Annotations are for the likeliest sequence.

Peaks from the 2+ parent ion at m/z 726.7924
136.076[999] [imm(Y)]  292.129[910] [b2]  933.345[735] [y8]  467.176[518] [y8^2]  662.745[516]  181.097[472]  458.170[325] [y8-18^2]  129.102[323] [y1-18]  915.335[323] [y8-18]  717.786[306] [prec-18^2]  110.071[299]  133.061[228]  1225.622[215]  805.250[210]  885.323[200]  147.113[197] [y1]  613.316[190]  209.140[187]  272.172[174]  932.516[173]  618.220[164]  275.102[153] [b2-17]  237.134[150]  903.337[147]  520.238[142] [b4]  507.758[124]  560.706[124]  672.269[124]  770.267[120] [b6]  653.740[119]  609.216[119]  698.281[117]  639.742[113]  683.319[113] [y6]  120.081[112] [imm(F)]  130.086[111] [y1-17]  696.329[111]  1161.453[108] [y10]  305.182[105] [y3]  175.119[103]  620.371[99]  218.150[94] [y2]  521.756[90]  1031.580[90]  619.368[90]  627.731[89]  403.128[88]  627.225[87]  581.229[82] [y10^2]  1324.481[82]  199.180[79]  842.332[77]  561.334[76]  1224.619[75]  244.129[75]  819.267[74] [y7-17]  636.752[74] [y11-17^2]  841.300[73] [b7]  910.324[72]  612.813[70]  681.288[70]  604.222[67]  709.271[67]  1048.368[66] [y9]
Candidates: {"YQIDPDAC[Carbamidomethyl]FSAK with a calcium ion in place of two protons (+37.947 Da); the site is not settled": "90%"}
From protein: Non-selective voltage-gated ion channel VDAC1 (VDAC1, P45879)

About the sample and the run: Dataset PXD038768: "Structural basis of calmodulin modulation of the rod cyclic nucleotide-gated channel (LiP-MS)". Biological source: Bos taurus. Recorded for this sample: material: rod outer segment membranes. The proteins were cleaved with trypsin. Instrument and fragmentation method: Orbitrap Exploris 480, HCD.